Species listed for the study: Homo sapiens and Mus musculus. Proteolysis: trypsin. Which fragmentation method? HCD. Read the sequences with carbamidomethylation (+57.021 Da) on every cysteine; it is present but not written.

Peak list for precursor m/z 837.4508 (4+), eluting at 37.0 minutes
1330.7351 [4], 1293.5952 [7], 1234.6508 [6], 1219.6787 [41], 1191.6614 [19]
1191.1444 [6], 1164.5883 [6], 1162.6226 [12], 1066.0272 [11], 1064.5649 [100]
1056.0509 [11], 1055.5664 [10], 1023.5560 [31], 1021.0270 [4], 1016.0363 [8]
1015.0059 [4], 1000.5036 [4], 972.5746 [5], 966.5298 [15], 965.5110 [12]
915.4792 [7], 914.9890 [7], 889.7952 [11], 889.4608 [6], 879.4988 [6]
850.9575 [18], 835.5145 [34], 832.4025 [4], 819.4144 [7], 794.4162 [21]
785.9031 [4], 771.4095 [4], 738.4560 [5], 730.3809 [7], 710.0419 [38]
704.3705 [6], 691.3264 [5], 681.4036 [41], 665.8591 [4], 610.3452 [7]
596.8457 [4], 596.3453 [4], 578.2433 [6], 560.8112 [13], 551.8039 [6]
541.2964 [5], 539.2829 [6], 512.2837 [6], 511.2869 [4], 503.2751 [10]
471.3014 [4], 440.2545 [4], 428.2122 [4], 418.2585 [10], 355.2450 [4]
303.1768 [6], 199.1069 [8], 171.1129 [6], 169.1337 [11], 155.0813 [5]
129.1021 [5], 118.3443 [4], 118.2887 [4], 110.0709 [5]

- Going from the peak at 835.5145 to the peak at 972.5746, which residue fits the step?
  A gap of 137.0601 fits histidine (H), residue mass 137.0589.

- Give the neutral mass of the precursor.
  3345.774 Da [(m/z − 1.00728) × 4].

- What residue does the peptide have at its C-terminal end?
  K (lysine).

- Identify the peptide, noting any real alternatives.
  VRVPTQPTSGPVPTTQIQEASAEHPPAVAPRK (99%)

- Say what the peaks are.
  y4 (471.3014), y7 +PAV (738.4560), y8 +P (835.5145), y8++ (418.2585), y9 +H (972.5746), y13 (1330.7351), y13++ (665.8591), y14++ +E (730.3809), y15++ +Q (794.4162), y16++ +I (850.9575), y17++ +Q (914.9890), y18++ +T (965.5110), y19++ +T (1016.0363), y20++ +P (1064.5649), y20+++ (710.0419), y22++ +PV (1162.6226), y23++ +G (1191.1444), y24++ +S (1234.6508), y26+++ +PT (889.4608), b3 +VRV (355.2450), b6 +PTQ (681.4036), b8 +PT (879.4988), b8++ (440.2545), b9 +S (966.5298), b10 +G (1023.5560), b10++ (512.2837), b11++ +P (560.8112), b12 +V (1219.6787), b12++ (610.3452), y1-H2O (129.1021), y15-NH3++ (785.9031), y20-H2O++ (1055.5664), y20-NH3++ (1056.0509), b10-H2O++ (503.2751), b11-H2O++ (551.8039), int. GP (155.0813), int. AV (171.1129), int. PT (199.1069), int. TQPT (428.2122), int. PTSGPV (539.2829), int. PTTQI (541.2964), H immonium (110.0709), y26+++ isotope (889.7952)

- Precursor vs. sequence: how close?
  Theory gives m/z 837.4521; the error is then -1.6 ppm.

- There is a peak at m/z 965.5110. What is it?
  The m/z 965.5110 peak is y18++, meaning the last 18 residues (TQIQEASAEHPPAVAPRK), charge 2+.